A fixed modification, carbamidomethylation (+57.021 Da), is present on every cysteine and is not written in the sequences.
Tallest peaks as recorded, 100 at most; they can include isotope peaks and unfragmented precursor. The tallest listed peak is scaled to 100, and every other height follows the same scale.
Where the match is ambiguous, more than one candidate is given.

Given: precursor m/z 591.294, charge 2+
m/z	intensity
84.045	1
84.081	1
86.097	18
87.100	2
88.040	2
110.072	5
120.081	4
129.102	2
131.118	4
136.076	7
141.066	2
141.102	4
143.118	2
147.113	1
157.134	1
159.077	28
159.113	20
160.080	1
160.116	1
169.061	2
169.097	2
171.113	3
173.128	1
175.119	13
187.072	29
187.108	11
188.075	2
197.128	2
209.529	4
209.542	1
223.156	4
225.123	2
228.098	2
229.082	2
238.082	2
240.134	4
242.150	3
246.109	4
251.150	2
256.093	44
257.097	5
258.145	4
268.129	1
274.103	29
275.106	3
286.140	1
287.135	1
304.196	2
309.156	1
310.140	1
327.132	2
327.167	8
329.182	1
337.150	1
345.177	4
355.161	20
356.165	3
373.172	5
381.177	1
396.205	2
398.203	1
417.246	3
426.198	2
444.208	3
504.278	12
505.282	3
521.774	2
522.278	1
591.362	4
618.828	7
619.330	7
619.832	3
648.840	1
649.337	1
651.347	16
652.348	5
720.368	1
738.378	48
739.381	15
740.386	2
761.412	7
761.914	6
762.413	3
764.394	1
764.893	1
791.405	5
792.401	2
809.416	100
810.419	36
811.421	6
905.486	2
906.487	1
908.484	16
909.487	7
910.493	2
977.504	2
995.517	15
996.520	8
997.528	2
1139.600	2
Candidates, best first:
  DASVASFSLER | 99%
Mods: none
Share of listed intensity explained: 83%
From protein: Hydrogenase maturation protease (hoxW, Q79IP0)
Protein's organism: Cupriavidus necator
Measured neutral mass: 1180.573 Da
Order taken from the database: D1-A2, L9-E10
Explained peaks:
- y1, 175.119
- y3, 417.246
- y4, 504.278
- y5, 651.347
- y6, 738.378
- y7, 809.416
- y8, 908.484
- y9, 995.517
- b2, 187.072
- b3, 274.103
- b4, 373.172
- b5, 444.208
- y2-NH3, 287.135
- y6-H2O, 720.368
- y7-H2O, 791.405
- y7-H2O(2+), 396.205
- y9-H2O, 977.504
- b2-H2O, 169.061
- b3-H2O, 256.093
- b4-H2O, 355.161
- b5-H2O, 426.198
- a1, 88.040
- a2, 159.077
- a3, 246.109
- a4, 345.177
- internal VA-CO, 143.118
- internal SV-CO, 159.113
- internal SV-H2O, 169.097
- internal VA, 171.113
- internal SV, 187.108
- internal ASV-H2O, 240.134
- internal ASV, 258.145
- internal ASVA, 329.182
- E-H2O immonium, 84.045
- L/I immonium, 86.097
- F immonium, 120.081
- L/I immonium isotope, 87.100
- a2 isotope, 160.080
- internal SV-CO isotope, 160.116
- b2 isotope, 188.075
- b3-H2O isotope, 257.097
- b3 isotope, 275.106
- b4-H2O isotope, 356.165
- y4 isotope, 505.282
- y5 isotope, 652.348
- y6 isotope, 739.381
- y6 2nd isotope, 740.386
- y7-H2O isotope, 792.401
- y7 isotope, 810.419
- y7 2nd isotope, 811.421
- y8 isotope, 909.487
- y8 2nd isotope, 910.493
- y9 isotope, 996.520
- y9 2nd isotope, 997.528

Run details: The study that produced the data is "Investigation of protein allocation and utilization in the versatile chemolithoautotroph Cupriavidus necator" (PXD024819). The sample originates from Cupriavidus necator H16. Recorded for this sample: strain: H16 (DSM 428); genome: GCA_000009285.2; material: whole cells; setting: chemostat steady state; medium: minimal medium, ammonium limitation (fructose carbon source); dilution rate: 0.25 per hour. Proteolysis was carried out with trypsin. Instrument and fragmentation method: Q Exactive HF, HCD.